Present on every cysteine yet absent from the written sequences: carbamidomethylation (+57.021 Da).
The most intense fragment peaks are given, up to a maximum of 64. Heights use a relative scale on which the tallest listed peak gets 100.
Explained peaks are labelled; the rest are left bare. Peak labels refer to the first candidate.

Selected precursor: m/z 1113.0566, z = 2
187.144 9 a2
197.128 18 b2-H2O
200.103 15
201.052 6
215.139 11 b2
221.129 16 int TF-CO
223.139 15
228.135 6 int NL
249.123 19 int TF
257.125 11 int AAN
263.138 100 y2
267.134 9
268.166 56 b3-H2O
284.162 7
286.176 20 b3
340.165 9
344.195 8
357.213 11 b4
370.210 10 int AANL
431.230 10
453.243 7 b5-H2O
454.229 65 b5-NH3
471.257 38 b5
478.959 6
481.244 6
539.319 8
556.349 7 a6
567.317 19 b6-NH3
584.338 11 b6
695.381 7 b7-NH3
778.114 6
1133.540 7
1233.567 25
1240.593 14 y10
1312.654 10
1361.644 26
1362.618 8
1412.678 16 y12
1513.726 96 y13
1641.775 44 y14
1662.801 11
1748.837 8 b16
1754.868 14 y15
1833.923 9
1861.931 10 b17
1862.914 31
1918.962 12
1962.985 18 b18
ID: LTAANLQTTAEDREFSLTFP (0.99)
Modified residues: none
Molecular formula: C98H153N25O34
Theoretical neutral mass: 2224.1012 Da
Mass error: -1.1 ppm
Intensity explained: 73%
Cleavages seen: 11 of 19
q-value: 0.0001
Protein: Water stress and hypersensitive response domain-containing protein (NVIE_027880, A0A060HPK0)

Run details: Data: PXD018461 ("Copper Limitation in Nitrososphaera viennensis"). Sampled organism(s): Nitrososphaera viennensis EN76. Experimental condition: strain: EN76; material: cells; treatment: copper limitation (TETA chelator); time: 13 days; extract: TRIzol protein extract. The proteins were cleaved with trypsin. The instrument was Q Exactive Plus. Where isotope peaks gave a fragment's charge, it was converted to its singly charged m/z.